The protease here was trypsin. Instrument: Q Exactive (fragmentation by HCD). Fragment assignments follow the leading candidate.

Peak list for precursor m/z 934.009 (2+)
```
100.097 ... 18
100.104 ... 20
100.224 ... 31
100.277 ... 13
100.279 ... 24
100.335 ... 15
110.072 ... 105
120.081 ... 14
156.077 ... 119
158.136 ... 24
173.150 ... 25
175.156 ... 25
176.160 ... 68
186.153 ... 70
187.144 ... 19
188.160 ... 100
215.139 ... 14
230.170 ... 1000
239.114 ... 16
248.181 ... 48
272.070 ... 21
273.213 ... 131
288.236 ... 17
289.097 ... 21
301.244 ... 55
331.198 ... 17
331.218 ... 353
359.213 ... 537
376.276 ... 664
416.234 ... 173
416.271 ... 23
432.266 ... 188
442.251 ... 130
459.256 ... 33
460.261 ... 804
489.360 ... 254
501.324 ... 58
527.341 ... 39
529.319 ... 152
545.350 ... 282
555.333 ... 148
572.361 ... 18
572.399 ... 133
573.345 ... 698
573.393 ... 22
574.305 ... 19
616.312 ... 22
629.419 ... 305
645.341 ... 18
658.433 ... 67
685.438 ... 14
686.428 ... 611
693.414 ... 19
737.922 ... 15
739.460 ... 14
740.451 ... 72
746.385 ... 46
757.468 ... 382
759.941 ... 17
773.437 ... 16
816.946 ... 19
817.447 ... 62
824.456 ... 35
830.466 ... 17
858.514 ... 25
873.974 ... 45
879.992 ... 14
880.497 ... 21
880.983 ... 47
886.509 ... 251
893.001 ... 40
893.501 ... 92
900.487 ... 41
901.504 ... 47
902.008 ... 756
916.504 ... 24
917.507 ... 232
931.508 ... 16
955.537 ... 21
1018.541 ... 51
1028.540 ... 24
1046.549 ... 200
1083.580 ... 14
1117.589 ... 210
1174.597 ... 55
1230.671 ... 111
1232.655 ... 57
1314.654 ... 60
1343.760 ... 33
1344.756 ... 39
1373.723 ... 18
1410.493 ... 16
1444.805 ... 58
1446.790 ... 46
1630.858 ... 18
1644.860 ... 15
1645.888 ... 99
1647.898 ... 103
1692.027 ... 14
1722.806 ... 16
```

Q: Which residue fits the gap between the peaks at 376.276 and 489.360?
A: Observed 113.084, residue mass 113.084, matched to leucine or isoleucine (L/I).

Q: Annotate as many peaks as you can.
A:
376.276 y1
489.360 y2
693.414 y4
359.213 b1
460.261 b2
573.345 b3
686.428 b4
757.468 b5
886.509 b6
1046.549 b7
1174.597 b8
572.399 y3-64
629.419 y4-64
917.507 y6-64
1117.589 y8-64
1230.671 y9-64
1343.760 y10-64
1444.805 y11-64
746.385 y11-17(2+)
442.251 b2-18
555.333 b3-18
739.460 b5-18
1314.654 b10-64
331.218 a1
432.266 a2
545.350 a3
658.433 a4
858.514 a6
1018.541 a7
902.008 precursor-64(2+)
187.144 int TI-28
215.139 int TI
289.097 int C(cam)Q
230.170 cleaved tag
1344.756 y10-64 M+1

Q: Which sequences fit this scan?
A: (tmt)-ETILAEC(cam)QGM(ox)IK(tmt) (99%)

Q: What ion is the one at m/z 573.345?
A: The peak at m/z 573.345 belongs to b3, i.e. the first 3 residues (ETI), charge 1+.

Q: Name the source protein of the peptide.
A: Cullin-5 (Cul5, Q9D5V5), residues 275 to 286.

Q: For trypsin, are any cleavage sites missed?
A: Missed cleavages: none.